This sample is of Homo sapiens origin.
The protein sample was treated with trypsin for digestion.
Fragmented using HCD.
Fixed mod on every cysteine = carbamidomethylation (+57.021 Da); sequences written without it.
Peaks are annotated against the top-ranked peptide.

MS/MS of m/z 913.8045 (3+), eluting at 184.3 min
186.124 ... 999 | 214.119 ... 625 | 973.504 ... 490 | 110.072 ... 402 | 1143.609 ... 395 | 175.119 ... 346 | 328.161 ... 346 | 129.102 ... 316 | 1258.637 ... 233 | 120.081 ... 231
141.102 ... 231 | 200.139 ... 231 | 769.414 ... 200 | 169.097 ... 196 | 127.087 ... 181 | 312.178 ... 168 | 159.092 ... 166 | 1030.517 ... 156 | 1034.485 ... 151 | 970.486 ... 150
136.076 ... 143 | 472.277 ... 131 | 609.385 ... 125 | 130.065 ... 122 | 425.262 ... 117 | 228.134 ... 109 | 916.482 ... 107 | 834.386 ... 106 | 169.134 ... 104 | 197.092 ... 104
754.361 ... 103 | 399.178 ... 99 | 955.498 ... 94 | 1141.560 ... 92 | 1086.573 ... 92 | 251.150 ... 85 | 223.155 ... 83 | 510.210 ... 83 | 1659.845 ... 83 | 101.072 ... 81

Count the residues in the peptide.
23 amino acid residues.

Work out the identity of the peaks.
y1 +R at 175.119, y2 +H at 312.178, y3 +I at 425.262, y5 +AL at 609.385, y6 +C at 769.414, y7 +F at 916.482, y8 +G at 973.504, y10 +GL at 1143.609, y11 +D at 1258.637, y14 +SWK at 1659.845, y16++ +HI at 955.498, b2 +NV at 214.119, b3 +N at 328.161, y19-NH3++ at 1141.560, b2-NH3 at 197.092, a2 at 186.124, int NI-CO at 200.139, int HI-CO at 223.155, int NI at 228.134, int HI at 251.150, int NFH at 399.178, imm Q at 101.072, imm H at 110.072, imm F at 120.081, imm W at 159.092

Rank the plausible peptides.
NVNIQNFHISWKDGLGFCALIHR (high)

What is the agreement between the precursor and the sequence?
Error +1.9 ppm vs. calculated m/z 913.8027.

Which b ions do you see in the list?
b2 and b3.